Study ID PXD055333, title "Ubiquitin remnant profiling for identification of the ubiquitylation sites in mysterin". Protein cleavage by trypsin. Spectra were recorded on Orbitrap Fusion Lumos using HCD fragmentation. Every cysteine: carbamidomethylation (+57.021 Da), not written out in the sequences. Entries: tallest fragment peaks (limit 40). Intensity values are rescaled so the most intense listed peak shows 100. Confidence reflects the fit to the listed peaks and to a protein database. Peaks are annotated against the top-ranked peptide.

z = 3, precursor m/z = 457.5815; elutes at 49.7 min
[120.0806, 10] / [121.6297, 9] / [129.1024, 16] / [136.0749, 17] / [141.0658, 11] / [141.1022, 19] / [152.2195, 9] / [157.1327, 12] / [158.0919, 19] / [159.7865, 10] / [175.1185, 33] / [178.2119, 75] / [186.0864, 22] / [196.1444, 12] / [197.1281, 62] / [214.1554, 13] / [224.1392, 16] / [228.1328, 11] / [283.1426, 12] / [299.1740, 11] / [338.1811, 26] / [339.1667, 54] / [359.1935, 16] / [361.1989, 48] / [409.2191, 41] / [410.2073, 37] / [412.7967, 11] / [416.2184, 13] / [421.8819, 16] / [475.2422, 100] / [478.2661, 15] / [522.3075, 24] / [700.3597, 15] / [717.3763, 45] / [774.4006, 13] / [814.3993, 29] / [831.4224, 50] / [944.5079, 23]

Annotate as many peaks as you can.
175.12: y1 +R
361.20: y2 +W
475.24: y3 +N
717.38: y4 +K[+114.0429]
359.19: y4++
831.42: y5 +N
416.22: y5++
944.51: y6 +L
158.09: y1-NH3
700.36: y4-NH3
814.40: y5-NH3
224.14: b2-H2O
338.18: b3-H2O
339.17: b3-NH3
409.22: b4-H2O
410.21: b4-NH3
522.31: b5-H2O
214.16: a2
186.09: int. NA
228.13: int. LN
299.17: int. LNA

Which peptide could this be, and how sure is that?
{"QLNALNK[+114.0429]NWR": "99%"}